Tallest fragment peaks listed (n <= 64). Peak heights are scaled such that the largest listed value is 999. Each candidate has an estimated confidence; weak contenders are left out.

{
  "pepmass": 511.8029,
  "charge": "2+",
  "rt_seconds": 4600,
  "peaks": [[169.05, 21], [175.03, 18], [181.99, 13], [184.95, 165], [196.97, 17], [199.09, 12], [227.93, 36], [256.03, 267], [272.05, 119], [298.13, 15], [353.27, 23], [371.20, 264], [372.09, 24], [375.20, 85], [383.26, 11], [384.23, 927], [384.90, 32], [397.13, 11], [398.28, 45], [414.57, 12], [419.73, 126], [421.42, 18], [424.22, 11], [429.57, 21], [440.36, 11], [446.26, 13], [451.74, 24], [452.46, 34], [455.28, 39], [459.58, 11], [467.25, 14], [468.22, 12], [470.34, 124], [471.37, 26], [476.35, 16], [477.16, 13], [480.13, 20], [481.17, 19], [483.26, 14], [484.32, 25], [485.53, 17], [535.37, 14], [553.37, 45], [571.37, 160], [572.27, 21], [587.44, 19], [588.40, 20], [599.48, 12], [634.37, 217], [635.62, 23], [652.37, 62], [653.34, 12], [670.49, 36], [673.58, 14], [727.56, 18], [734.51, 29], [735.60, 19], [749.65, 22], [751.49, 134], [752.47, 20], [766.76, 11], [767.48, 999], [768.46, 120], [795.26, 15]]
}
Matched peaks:
ion	m/z
y(2)	272.05
y(3)	371.20
y(4)	470.34
y(5)	571.37
y(6)	670.49
y(7)	767.48
y(7)(2+)	384.23
y(8)(2+)	419.73
y(9)(2+)	455.28
b(2)	184.95
b(3)	256.03
b(7)	652.37
b(8)	751.49
y(7)-18(2+)	375.20
b(7)-18	634.37
y(3) iso1	372.09
y(4) iso1	471.37
y(5) iso1	572.27
b(7) iso1	653.34
b(8) iso1	752.47
y(7) iso1	768.46
Peptide: [Acetyl]-AAAPVTVVPR (secure)
Molecular formula: C46H79N13O13
Share of listed intensity explained: 83%
Backbone bonds with an ion: 8 of 9
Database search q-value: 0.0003
From protein: NADP-dependent oxidoreductase domain-containing protein (LOC123045226, A0A3B6C663)
Location: 2-11
Order taken from the database: P9-R10

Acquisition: The study covers Triticum aestivum and [Pennisetum] glaucum subsp. monodii. Comparative physiological and proteomic study of drought stress responses in drought-tolerant and susceptible genotypes of pearl millet (843-22B, ICTP8203) and wheat (White Fife, TRI 5630). Roots, leaves and seeds were collected from well-watered control and drought-stressed plants with four biological replicates per condition to define stay-green and senescence proteome signatures. Conditions of this sample: extract: total protein, SDS-PAGE pre-fractionated, in-gel tryptic digest. enzyme=trypsin. Measured on LTQ Orbitrap Elite (CID). Low-resolution MS/MS; allow 0.5 m/z on fragment masses.